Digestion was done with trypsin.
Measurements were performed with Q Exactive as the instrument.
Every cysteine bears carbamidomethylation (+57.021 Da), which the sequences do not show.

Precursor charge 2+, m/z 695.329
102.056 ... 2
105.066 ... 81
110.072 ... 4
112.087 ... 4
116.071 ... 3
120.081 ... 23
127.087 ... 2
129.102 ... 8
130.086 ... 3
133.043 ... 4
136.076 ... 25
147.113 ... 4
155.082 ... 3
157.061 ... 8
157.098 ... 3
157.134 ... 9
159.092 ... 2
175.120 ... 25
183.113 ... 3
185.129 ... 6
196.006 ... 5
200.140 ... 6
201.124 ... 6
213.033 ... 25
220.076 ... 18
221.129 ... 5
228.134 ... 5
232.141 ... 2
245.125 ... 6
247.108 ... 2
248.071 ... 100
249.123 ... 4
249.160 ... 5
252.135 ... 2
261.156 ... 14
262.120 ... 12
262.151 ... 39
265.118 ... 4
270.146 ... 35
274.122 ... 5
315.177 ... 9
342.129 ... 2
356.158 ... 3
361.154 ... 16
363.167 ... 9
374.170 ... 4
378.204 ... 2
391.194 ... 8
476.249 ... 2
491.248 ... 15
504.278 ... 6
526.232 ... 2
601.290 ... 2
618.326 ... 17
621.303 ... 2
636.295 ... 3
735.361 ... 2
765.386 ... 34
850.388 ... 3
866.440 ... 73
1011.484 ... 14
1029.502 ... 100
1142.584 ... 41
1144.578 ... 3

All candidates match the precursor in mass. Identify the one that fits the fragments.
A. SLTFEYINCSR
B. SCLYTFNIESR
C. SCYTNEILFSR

Select B (SCLYTFNIESR). Matched b and y ions stand at 3 for A, 11 for B and 4 for C.

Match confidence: 0.99
Assignments: y1 (175.120); y2 (262.151); y3 (391.194); y4 (504.278); y5 (618.326); y6 (765.386); y7 (866.440); y8 (1029.502); y9 (1142.584); b2 (248.071); b3 (361.154); y2-17 (245.125); y3-17 (374.170); y5-17 (601.290); y8-18 (1011.484); a2 (220.076); internal-NI-28 (200.140); internal-TF-28 (221.129); internal-NI (228.134); internal-YT-18 (247.108); internal-TF (249.123); internal-FN (262.120); internal-YT (265.118); internal-CL (274.122); internal-TFN (363.167); internal-LYT (378.204); internal-TFNI (476.249); internal-YTFN (526.232); imm(E) (102.056); imm(R-17) (112.087); imm(F) (120.081); imm(C(cam)) (133.043); imm(Y) (136.076)